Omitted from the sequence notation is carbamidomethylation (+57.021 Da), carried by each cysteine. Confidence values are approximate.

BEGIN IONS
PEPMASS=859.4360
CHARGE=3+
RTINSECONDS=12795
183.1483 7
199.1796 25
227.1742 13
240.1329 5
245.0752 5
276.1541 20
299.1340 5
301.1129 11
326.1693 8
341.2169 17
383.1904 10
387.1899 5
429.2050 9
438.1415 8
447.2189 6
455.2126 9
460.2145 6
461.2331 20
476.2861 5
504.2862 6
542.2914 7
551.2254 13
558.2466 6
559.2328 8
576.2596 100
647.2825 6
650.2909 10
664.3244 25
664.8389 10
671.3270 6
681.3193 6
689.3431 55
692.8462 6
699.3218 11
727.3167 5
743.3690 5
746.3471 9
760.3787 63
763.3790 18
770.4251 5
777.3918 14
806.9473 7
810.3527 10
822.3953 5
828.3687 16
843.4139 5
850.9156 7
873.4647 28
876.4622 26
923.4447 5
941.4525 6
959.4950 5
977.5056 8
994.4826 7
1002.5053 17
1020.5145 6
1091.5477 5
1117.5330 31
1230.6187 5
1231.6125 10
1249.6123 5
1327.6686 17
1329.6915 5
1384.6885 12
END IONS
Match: LSQRQLLSDLSIATPPWCPLSR + a calcium ion in place of two protons (+37.947 Da) (site open) 20%; MTTSIRQFTSSSSIKGSSGLGGGSSR 20%
Another sequence also explains some of the peaks.
Neutral mass: 2575.286 Da
Ion assignments (top candidate):
ion	m/z
y_12^2	692.85
y_8-18	994.48
y_12	1384.69

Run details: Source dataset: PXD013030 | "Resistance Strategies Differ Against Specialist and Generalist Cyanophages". Experimental condition: organism: Synechococcus; treatment: cyanophage infection. Digest: trypsin. Acquisition details: instrument Q Exactive, fragmentation HCD.